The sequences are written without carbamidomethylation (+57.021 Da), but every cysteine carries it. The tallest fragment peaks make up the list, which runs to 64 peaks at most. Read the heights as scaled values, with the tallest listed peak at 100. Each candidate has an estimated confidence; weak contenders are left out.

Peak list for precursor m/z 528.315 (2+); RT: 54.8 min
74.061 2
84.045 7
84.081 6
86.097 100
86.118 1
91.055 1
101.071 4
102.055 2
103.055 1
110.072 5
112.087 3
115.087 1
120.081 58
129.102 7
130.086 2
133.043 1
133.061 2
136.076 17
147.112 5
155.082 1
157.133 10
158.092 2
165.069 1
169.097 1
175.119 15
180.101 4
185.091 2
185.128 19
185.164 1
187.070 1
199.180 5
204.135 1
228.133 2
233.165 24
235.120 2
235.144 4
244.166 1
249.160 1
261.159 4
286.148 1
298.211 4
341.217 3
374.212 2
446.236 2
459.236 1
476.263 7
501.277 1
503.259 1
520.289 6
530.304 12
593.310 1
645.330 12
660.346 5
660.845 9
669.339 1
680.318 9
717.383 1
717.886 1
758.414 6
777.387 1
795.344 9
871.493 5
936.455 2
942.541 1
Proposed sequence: IALLDGVAQR
Conf.: confident
Modifications: none; Elemental formula: C46H82N14O14; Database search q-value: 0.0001; Observed mass: 1054.615 Da; Order not fixed by the main ion series: G6-V7, A8-Q9
Ion assignments: 84.045: imm(Q-NH3), 86.097: imm(L/I), 101.071: imm(Q), 112.087: imm(R-NH3), 157.133: a2, 158.092: y1-NH3, 175.119: y1, 185.128: b2, 228.133: internal GVA, 286.148: y2-NH3, 298.211: b3, 374.212: y3, 530.304: y5, 645.330: y6, 758.414: y7, 871.493: y8, 942.541: y9

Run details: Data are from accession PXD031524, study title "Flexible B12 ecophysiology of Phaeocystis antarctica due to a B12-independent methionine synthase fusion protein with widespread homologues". The sample derives from Phaeocystis antarctica. The digesting enzyme was trypsin. Spectra were acquired on Q Exactive.